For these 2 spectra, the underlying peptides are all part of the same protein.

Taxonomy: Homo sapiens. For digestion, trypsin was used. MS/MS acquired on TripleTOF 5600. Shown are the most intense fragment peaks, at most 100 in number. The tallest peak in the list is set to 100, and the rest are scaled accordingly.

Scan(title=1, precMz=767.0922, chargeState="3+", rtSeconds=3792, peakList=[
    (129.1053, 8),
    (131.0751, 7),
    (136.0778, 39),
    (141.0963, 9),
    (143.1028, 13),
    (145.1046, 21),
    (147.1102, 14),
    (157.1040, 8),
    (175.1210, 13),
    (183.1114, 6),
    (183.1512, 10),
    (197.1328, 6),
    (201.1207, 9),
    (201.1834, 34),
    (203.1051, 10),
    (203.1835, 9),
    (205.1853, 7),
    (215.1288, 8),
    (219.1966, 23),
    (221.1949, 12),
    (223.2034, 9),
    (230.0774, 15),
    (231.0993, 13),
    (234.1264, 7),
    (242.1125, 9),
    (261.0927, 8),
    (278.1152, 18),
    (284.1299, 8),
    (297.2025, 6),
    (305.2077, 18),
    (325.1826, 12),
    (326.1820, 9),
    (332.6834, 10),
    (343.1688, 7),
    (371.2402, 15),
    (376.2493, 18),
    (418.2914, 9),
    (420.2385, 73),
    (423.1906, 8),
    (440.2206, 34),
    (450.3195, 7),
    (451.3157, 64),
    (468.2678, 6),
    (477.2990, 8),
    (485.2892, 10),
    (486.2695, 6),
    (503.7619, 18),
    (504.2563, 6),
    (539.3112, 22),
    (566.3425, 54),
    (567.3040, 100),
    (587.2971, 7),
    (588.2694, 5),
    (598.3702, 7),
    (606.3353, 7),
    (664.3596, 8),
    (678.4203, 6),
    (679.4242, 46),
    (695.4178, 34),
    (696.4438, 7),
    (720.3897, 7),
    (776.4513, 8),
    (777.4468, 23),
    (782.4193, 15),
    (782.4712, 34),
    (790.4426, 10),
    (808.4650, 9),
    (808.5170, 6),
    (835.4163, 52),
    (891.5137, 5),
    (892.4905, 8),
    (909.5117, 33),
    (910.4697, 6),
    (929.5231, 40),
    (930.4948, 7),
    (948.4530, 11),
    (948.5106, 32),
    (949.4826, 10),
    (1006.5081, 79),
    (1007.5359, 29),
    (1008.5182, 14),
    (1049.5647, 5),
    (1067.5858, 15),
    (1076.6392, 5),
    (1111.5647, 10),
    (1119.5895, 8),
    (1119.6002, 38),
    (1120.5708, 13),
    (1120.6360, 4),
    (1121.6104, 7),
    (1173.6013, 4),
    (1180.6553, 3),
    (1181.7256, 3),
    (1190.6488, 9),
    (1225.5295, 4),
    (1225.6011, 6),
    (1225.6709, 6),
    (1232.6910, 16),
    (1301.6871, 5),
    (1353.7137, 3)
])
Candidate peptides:
- [iTRAQ8plex]-DFPLNDLLSATELDK[iTRAQ8plex] (prob. 99%)
What each peak is: {"451.32": "y1", "566.34": "y2", "679.42": "y3", "808.47": "y4", "909.51": "y5", "1067.59": "y7", "1180.66": "y8", "420.24": "b1", "567.30": "b2", "664.36": "b3", "777.45": "b4", "1006.51": "b6", "1119.60": "b7", "1232.69": "b8", "790.44": "y4-H2O", "891.51": "y5-H2O", "892.49": "y5-NH3", "1049.56": "y7-H2O", "1301.69": "b9-H2O", "539.31": "a2", "325.18": "int(PLN)"}
Further peaks fit a co-eluting peptide: [iTRAQ8plex]-ATENDIYNFFSPLNPVR (3+, m/z 767.73): y3 371.24, b3 606.34, y6 695.42, b8 1225.60

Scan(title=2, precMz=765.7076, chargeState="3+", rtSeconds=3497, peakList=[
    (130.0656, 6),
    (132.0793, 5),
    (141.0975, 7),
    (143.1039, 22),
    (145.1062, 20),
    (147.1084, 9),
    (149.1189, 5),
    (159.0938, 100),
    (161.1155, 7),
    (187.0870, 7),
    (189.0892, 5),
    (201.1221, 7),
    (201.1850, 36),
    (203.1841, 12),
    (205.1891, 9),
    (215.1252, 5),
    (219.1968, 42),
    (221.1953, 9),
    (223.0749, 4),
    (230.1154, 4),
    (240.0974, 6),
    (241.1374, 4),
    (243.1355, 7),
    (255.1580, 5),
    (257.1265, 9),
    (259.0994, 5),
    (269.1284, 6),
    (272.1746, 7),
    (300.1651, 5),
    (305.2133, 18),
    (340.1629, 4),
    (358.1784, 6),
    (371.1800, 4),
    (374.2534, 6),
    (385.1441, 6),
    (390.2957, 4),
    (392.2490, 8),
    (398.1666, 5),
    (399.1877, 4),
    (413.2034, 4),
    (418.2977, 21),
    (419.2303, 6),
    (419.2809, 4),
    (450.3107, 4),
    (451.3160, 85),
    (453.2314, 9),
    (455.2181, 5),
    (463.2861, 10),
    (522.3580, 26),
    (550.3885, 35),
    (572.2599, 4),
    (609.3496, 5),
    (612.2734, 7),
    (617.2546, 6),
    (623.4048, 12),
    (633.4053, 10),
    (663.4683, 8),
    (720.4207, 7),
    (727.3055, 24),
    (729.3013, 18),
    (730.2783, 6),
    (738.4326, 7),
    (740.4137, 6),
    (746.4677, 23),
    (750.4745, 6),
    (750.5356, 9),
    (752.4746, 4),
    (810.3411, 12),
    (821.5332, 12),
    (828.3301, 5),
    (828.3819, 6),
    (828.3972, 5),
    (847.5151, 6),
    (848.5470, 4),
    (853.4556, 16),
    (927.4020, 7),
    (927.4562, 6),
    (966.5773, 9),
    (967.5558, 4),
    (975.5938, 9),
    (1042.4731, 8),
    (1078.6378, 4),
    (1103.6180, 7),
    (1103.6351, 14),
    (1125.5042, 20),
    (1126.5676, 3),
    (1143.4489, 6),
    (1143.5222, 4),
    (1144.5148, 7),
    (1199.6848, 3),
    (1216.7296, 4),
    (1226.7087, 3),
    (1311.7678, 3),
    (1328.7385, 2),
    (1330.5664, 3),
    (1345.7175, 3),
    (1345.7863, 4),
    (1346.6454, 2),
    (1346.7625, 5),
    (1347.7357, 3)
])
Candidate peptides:
- [iTRAQ8plex]-SAC[Methylthio]DTVDTWLDDTAK[iTRAQ8plex] (prob. 99%)
What each peak is: {"451.32": "y1", "522.36": "y2", "623.40": "y3", "738.43": "y4", "853.46": "y5", "392.25": "b1", "463.29": "b2", "612.27": "b3", "727.31": "b4", "720.42": "y4-H2O", "810.34": "b5-H2O", "1125.50": "b8-H2O", "159.09": "immonium W", "305.21": "whole tag"}

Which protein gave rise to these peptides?
Cytoplasmic dynein 1 heavy chain 1 (DYNC1H1, Q14204).